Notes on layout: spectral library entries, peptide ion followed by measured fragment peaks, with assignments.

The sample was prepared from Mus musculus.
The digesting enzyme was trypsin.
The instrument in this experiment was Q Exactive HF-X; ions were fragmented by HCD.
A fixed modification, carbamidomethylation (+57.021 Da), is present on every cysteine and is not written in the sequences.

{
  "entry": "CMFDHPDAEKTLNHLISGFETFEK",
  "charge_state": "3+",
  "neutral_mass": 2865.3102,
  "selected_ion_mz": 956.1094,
  "productMz": [120.081, 129.103, 130.086, 133.076, 134.993, 139.112, 147.113, 169.134, 173.129, 176.020, 178.053, 203.020, 210.025, 212.041, 216.080, 226.119, 258.145, 263.139, 264.083, 276.157, 292.078, 423.223, 524.271, 554.174, 654.332, 663.235, 691.234, 758.412, 777.387, 848.860, 857.405, 896.898, 905.408, 932.474, 944.435, 950.441, 1006.493, 1057.518, 1088.550, 1170.606],
  "abundance": [643, 691, 293, 774, 552, 273, 496, 505, 252, 379, 797, 673, 1000, 567, 516, 318, 377, 517, 402, 326, 507, 305, 391, 349, 262, 492, 704, 270, 385, 272, 312, 253, 504, 255, 810, 390, 251, 878, 557, 466],
  "assignment": ["immonium F", "y1-18", "y1-17", "", "", "", "y1", "", "", "", "", "", "", "", "", "", "y2-18", "", "a2", "y2", "b2", "y3", "y4", "b4", "y11^2", "a5", "b5", "", "", "b14^2", "y7", "b15-17^2", "b15^2", "", "y8", "prec-17^3", "", "y9", "y19^2", "y10"]
}
Confidence in the match: 99%

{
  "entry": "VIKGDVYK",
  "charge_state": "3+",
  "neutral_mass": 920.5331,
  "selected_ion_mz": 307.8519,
  "productMz": [120.081, 128.107, 129.103, 130.087, 136.076, 147.113, 167.082, 173.129, 175.119, 185.165, 187.144, 215.139, 272.124, 286.151, 292.165, 296.155, 301.153, 303.214, 304.162, 310.176, 322.148, 346.685, 351.671, 352.163, 355.198, 360.677, 383.202, 400.221, 409.245, 411.740, 417.220, 435.196, 443.235, 452.236, 563.282, 564.241, 574.280, 581.293, 601.259, 709.388],
  "abundance": [56, 60, 1000, 140, 192, 209, 101, 730, 334, 91, 304, 90, 122, 49, 44, 436, 83, 344, 62, 231, 93, 186, 315, 144, 193, 654, 45, 68, 114, 112, 341, 50, 118, 275, 52, 47, 81, 604, 200, 311],
  "assignment": ["", "", "y1-18", "y1-17", "immonium Y", "y1", "", "", "", "a2", "", "", "internal GDV", "", "y2-18", "", "internal KGD", "", "", "y2", "", "y6-17^2", "", "", "y6^2", "", "", "internal KGDV", "y3", "y7^2", "", "", "", "", "y5-18", "", "", "y5", "", "y6"]
}
Confidence in the match: 99%